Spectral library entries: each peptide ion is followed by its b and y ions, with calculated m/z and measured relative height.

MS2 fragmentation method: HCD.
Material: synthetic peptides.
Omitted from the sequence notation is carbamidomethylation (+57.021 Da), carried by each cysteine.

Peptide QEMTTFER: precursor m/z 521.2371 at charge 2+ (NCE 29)
175.119 24 y1
258.108 18 b2
304.162 16 y2
327.166 2 y5 2+
392.687 3 y6 2+
451.230 49 y3
552.278 87 y4
653.325 100 y5
784.366 100 y6
913.408 22 y7

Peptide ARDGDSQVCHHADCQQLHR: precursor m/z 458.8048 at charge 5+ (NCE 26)
156.593 2 y2 2+
175.119 19 y1
200.601 1 b4 2+
213.135 2 y3 2+
228.146 6 b2
258.114 10 b5 2+
301.630 15 b6 2+
312.178 31 y2
343.172 6 b3
365.659 6 b7 2+
388.849 6 y9 3+
400.194 22 b4
421.208 15 y6 2+
425.262 27 y3
434.535 20 y10 3+
478.722 2 y7 2+
487.879 71 y11 3+
514.241 15 y8 2+
515.221 95 b5
520.902 100 y12 3+
537.213 2 b14 3+
553.320 17 y4
563.588 7 y13 3+
579.899 10 b15 3+
582.770 24 y9 2+
592.599 12 y14 3+
602.253 26 b6
651.299 22 y10 2+
681.379 3 y5
730.311 24 b7
731.315 20 y11 2+
780.849 2 y12 2+
829.380 2 b8
956.437 3 y7
1027.474 2 y8

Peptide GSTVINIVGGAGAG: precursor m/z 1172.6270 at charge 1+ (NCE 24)
345.177 10 b4
389.178 10 y6
458.261 11 b5
488.246 39 y7
572.304 23 b6
601.330 20 y8
685.388 71 b7
715.373 38 y9
784.456 95 b8
828.457 16 y10
841.478 28 b9
898.499 28 b10
969.536 100 b11
1026.558 31 b12
1097.595 73 b13

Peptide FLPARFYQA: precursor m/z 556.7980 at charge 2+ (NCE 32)
218.114 3 y2
261.160 12 b2
426.722 31 y7 2+
684.346 3 y5
755.383 6 y6
852.436 100 y7
895.482 2 b7

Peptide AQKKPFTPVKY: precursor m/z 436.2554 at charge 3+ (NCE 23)
182.081 57 y1
200.103 41 b2
253.652 23 y4 2+
277.176 2 b5 2+
304.176 5 y5 2+
310.176 22 y2
328.198 2 b3
350.711 8 b6 2+
401.235 25 b7 2+
409.245 3 y3
426.237 9 y7 2+
449.761 6 b8 2+
456.293 6 b4
490.284 17 y8 2+
499.295 36 b9 2+
506.297 69 y4
554.332 100 y9 2+
563.343 62 b10 2+
607.345 14 y5
618.361 10 y10 2+
700.414 3 b6
754.413 3 y6
801.462 10 b7
851.466 12 y7
979.561 2 y8
997.583 12 b9

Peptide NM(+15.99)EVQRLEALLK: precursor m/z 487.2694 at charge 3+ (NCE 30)
147.113 29 y1
260.197 12 y2
262.086 14 b2
373.281 2 y3
391.128 2 b3
421.777 9 y7 2+
444.318 9 y4
485.806 28 y8 2+
535.340 100 y9 2+
544.264 4 b9 2+
573.361 5 y5
599.861 79 y10 2+
673.379 12 y11 2+
1087.520 2 b9
1200.604 2 b10

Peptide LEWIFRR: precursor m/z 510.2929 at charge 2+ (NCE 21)
175.119 23 y1
243.134 14 b2
389.230 100 y5 2+
429.213 7 b3
453.751 7 y6 2+
478.288 8 y3
777.452 5 y5
845.467 25 b6

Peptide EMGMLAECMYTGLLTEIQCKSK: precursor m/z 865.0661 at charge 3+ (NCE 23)
261.090 5 b2
318.112 8 b3
449.152 8 b4
497.255 2 y8 2+
562.236 7 b5
633.273 4 b6
650.329 2 y5
689.374 3 y12 2+
770.906 6 y13 2+
836.426 7 y14 2+
892.456 3 y7
916.441 30 y15 2+
980.962 52 y16 2+
993.503 4 y8
1016.481 100 y17 2+
1073.023 45 y18 2+
1106.587 2 y9
1138.543 4 y19 2+
1167.054 25 y20 2+
1276.693 2 y11
1377.741 2 y12
1540.804 2 y13

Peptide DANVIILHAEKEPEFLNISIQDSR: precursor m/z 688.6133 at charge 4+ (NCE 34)
175.119 10 y1
187.071 27 b2
253.122 1 y4 2+
262.151 72 y2
301.114 37 b3
309.664 2 y5 2+
377.178 15 y3
400.183 22 b4
505.237 45 y4
513.267 8 b5
618.321 42 y5
626.351 5 b6
667.359 2 b12 2+
705.353 100 y6
709.367 1 y18 3+
709.867 1 y12 2+
739.435 2 b7
818.437 21 y7
838.436 1 y14 2+
853.941 2 b15 2+
876.494 3 b8
910.483 3 b16 2+
932.480 22 y8
938.476 1 y16 2+
947.531 2 b9
967.505 4 b17 2+
1007.005 2 y17 2+
1045.564 6 y9
1063.547 2 y18 2+
1076.573 4 b10
1176.632 1 y20 2+
1192.632 4 y10
1333.711 2 b12
1418.727 4 y12

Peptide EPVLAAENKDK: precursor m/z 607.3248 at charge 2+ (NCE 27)
147.113 9 y1
227.103 5 b2
262.140 9 y2
326.171 7 b3
388.201 4 y7 2+
390.235 3 y3
439.255 10 b4
444.743 25 y8 2+
494.277 20 y9 2+
504.278 14 y4
510.292 6 b5
542.803 27 y10 2+
581.329 2 b6
633.320 22 y5
704.357 78 y6
710.372 1 b7
775.394 100 y7
888.479 43 y8
987.547 16 y9
1067.537 5 b10

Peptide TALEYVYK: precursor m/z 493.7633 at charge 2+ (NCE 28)
147.113 11 y1
173.092 49 b2
286.176 5 b3
310.176 23 y2
407.721 6 y6 2+
409.245 8 y3
415.219 2 b4
572.308 25 y4
701.350 39 y5
814.435 100 y6
885.472 19 y7

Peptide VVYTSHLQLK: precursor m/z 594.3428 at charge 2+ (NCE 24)
147.113 9 y1
199.144 35 b2
260.197 5 y2
362.207 8 b3
388.255 3 y3
413.743 2 y7 2+
463.255 4 b4
495.274 93 y8 2+
501.340 5 y4
544.809 30 y9 2+
550.287 2 b5
638.398 7 y5
725.430 18 y6
800.430 4 b7
826.478 34 y7
928.489 9 b8
989.541 100 y8
1041.573 8 b9
1088.610 4 y9

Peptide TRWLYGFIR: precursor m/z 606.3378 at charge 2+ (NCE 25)
175.119 80 y1
258.156 38 b2
444.235 8 b3
492.293 16 y4
519.282 8 b8 2+
557.319 9 b4
655.356 19 y5
720.383 16 b5
768.440 26 y6
777.404 13 b6
924.473 32 b7
954.520 100 y7
1037.557 71 b8